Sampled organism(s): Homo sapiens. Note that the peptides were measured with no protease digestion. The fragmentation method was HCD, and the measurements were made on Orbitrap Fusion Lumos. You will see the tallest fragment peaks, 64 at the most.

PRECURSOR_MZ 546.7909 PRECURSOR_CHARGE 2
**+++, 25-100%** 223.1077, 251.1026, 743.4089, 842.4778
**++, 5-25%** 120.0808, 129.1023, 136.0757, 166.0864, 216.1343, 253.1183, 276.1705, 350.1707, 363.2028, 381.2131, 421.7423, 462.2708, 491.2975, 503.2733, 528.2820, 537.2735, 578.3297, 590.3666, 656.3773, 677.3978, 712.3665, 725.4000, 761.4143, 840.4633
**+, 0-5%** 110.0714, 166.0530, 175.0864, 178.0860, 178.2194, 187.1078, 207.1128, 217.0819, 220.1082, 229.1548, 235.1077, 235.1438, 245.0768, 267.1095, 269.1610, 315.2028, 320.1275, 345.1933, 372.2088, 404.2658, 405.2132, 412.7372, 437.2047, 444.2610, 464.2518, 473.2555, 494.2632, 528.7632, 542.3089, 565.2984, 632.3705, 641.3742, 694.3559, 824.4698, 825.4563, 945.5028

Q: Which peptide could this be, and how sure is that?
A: SYVSKFKSF
Probability: 0.99

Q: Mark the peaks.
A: {"120.0808": "imm. F", "136.0757": "imm. Y", "166.0864": "y1", "187.1078": "int. VS", "216.1343": "int. SK", "223.1077": "a2", "235.1077": "y2-H2O", "251.1026": "b2", "253.1183": "y2", "276.1705": "int. KF", "315.2028": "int. VSK", "350.1707": "b3", "363.2028": "y3-H2O", "372.2088": "y6++", "381.2131": "y3", "404.2658": "int. KFK", "412.7372": "y7-H2O++", "421.7423": "y7++", "437.2047": "b4", "462.2708": "int. VSKF", "464.2518": "b8++", "491.2975": "int. SKFK", "503.2733": "y8++", "528.2820": "y4", "565.2984": "b5", "656.3773": "y5", "694.3559": "b6-H2O", "712.3665": "b6", "725.4000": "y6-H2O", "743.4089": "y6", "824.4698": "y7-H2O", "825.4563": "y7-NH3", "840.4633": "b7", "842.4778": "y7"}

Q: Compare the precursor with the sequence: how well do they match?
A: The error is +1.9 ppm, given a calculated m/z of 546.7898.